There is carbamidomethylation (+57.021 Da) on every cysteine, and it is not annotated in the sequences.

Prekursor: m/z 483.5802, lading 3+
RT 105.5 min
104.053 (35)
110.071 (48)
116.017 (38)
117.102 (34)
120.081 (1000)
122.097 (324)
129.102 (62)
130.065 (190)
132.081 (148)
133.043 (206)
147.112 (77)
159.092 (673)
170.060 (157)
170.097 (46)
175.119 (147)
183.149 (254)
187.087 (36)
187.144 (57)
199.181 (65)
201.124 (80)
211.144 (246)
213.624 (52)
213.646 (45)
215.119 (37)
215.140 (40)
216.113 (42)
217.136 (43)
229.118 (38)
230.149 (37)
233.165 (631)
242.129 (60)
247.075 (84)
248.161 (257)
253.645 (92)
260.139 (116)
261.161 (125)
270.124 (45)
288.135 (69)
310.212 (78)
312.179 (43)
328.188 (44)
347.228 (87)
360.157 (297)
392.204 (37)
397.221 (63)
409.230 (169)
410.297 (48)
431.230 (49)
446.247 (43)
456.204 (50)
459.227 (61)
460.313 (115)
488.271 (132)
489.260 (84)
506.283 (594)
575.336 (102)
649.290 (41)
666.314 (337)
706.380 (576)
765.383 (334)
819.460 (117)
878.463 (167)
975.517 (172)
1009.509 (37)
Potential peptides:
1) WTWPLVCPPHR 0.99
Modifications: only the fixed ones; Calculated monoisotopic mass: 1447.7183 Da; Backbone bonds with an ion: 9 of 10; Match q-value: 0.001; Peptide ends: one end was not made by the enzyme; Order not fixed by the main ion series: W1-T2
Marked peaks: 159.092 [immonium W], 506.283 [y4], 666.314 [y5], 765.383 [y6], 133.043 [immonium C(cam)], 975.517 [y8], 409.230 [y3], 878.463 [y7], 175.119 [y1], 488.271 [y4-H2O], 260.139 [a2], 253.645 [y4++], 489.260 [y4-NH3], 310.212 [internal-PLV], 288.135 [b2], 397.221 [internal-WPL], 456.204 [b3-H2O], 110.071 [immonium H], 270.124 [b2-H2O], 312.179 [y2], 649.290 [y5-NH3], 392.204 [y3-NH3]

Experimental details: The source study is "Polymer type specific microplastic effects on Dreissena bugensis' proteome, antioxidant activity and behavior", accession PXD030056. In terms of species, the sample is from Dreissena rostriformis bugensis. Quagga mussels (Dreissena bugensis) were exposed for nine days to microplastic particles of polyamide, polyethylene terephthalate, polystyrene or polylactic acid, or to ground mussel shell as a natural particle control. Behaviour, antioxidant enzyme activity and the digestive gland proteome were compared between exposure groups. Sample details: material: digestive gland. Enzymatic digestion was performed using trypsin. The instrument was Q Exactive HF-X.